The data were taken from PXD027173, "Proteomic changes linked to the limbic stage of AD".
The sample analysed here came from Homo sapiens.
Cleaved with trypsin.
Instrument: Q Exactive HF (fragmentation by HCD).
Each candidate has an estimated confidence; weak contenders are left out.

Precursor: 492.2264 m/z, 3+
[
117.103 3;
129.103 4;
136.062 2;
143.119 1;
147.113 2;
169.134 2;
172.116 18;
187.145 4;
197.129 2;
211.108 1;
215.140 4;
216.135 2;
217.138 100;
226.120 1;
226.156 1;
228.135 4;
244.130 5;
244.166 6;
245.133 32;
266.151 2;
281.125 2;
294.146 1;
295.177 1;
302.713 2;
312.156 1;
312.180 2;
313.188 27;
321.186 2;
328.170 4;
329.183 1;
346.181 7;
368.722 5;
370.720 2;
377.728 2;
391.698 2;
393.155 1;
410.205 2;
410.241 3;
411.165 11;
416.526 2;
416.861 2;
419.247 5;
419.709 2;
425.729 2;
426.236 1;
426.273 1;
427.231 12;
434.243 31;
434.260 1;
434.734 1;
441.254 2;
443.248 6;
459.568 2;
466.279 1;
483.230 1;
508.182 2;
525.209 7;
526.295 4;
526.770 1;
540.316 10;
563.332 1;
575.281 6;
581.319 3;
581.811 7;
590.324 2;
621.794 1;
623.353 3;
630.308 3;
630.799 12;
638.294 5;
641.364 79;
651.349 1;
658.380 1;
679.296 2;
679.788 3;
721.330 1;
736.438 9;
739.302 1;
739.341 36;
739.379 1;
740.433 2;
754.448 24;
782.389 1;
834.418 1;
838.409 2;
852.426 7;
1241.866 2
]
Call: VQS[Phospho]LEGEKLS[Phospho]PK
Confidence: 90%
Modified residues: phosphorylation on S3 and phosphorylation on S10
Molecular formula: C57H101N15O26P2
Calculated mass: 1473.6517 Da
Backbone bonds with an ion: 5 of 11
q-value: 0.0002
Protein match: Microtubule-associated protein 1B (MAP1B, P46821)
Measured neutral mass: 1473.657 Da
Order taken from the database: V1-Q2, S3-E5, G6-L9
Labelled peaks: 147.113 [y1] | 244.166 [y2] | 411.165 [y3] | 838.409 [y7] | 419.709 [y7^2] | 228.135 [b2] | 129.103 [y1-H2O] | 226.156 [y2-H2O] | 313.188 [y3-H3PO4] | 393.155 [y3-H2O] | 426.273 [y4-H3PO4] | 740.433 [y7-H3PO4] | 370.720 [y7-H3PO4^2] | 575.281 [y10-H3PO4^2] | 679.296 [y11-H2O^2] | 679.788 [y11-NH3^2] | 211.108 [b2-NH3] | 410.241 [b4-H3PO4] | 459.568 [parent-H3PO4^3]